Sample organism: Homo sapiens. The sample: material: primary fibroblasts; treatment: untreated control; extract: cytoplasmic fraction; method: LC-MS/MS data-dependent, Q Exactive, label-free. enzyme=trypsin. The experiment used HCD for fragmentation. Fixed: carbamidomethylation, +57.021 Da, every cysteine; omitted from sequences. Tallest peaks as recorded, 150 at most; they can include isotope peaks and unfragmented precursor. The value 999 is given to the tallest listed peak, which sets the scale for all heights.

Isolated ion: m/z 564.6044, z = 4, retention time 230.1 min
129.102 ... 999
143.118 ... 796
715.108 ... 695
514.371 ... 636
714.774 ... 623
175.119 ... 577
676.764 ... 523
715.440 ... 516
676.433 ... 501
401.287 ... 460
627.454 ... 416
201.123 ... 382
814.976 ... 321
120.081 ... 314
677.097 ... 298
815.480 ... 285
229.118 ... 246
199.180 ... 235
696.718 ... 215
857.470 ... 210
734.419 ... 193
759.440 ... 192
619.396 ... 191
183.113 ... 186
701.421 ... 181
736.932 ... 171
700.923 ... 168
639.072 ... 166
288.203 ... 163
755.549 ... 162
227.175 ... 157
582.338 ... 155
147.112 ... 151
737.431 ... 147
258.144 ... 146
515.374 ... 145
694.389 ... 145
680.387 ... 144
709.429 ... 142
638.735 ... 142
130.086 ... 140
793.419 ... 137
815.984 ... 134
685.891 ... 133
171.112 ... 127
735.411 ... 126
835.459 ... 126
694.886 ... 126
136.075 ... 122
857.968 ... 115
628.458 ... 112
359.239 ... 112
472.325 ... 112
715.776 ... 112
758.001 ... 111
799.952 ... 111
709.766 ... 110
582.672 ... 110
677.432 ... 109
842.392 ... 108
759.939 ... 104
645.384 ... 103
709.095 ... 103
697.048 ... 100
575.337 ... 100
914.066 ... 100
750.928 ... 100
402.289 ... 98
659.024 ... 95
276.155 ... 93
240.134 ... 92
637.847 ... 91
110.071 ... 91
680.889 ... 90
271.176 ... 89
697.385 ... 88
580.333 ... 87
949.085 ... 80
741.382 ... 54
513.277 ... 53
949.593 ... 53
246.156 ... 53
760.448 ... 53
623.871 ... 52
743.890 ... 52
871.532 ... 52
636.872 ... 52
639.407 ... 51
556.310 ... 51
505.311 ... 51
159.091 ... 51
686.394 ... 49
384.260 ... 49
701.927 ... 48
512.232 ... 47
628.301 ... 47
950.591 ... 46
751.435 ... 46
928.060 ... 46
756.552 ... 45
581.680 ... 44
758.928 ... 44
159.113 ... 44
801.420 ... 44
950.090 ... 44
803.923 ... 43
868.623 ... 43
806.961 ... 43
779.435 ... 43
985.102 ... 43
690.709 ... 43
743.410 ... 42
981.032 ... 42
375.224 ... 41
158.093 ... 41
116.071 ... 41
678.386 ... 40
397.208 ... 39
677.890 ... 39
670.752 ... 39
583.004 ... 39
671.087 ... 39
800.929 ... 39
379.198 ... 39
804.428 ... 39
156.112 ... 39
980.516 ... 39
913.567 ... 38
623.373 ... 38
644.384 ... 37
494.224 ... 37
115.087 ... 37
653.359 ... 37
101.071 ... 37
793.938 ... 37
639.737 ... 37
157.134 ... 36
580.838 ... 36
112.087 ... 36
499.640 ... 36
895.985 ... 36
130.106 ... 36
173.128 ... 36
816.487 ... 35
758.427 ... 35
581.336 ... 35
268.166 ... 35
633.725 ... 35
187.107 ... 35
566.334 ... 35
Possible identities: {"LDIAGRDITRYLIKLLLLR": "99%"}
PTMs: none
Formula: C104H183N29O26
Calculated monoisotopic mass: 2254.3889 Da
Error: -0.2 ppm
Bond coverage: 13 of 18
Protein match: Actin-related protein 2 (ACTR2, P61160)
Residues: 182-200
Protein's organism: Homo sapiens
Measured neutral mass: 2254.388 Da
What each peak is: 175.119 [y1+] | 288.203 [y2+] | 401.287 [y3+] | 514.371 [y4+] | 627.454 [y5+] | 755.549 [y6+] | 638.735 [y16+++] | 676.433 [y17+++] | 714.774 [y18+++] | 229.118 [b2+] | 741.382 [b7+] | 556.310 [b10++] | 637.847 [b11++] | 694.389 [b12++] | 750.928 [b13++] | 814.976 [b14++] | 928.060 [b16++] | 158.093 [y1-NH3+] | 271.176 [y2-NH3+] | 384.260 [y3-NH3+] | 913.567 [y15-NH3++] | 949.085 [y16-NH3++] | 201.123 [a2+] | 199.180 [internal LI-CO] | 227.175 [internal LI] | 112.087 [Imm-R-NH3] | 136.075 [Imm-Y] | 402.289 [y3+ iso1] | 515.374 [y4+ iso1] | 628.458 [y5+ iso1] | 639.072 [y16+++ iso1] | 639.407 [y16+++ iso2] | 639.737 [y16+++ iso3] | 676.764 [y17+++ iso1] | 677.097 [y17+++ iso2] | 677.432 [y17+++ iso3] | 694.886 [b12++ iso1] | 715.108 [y18+++ iso1] | 715.440 [y18+++ iso2] | 715.776 [y18+++ iso3] | 751.435 [b13++ iso1] | 756.552 [y6+ iso1] | 815.480 [b14++ iso1] | 815.984 [b14++ iso2] | 816.487 [b14++ iso3] | 949.593 [y16-NH3++ iso1] | 950.090 [y16-NH3++ iso2] | 950.591 [y16-NH3++ iso3]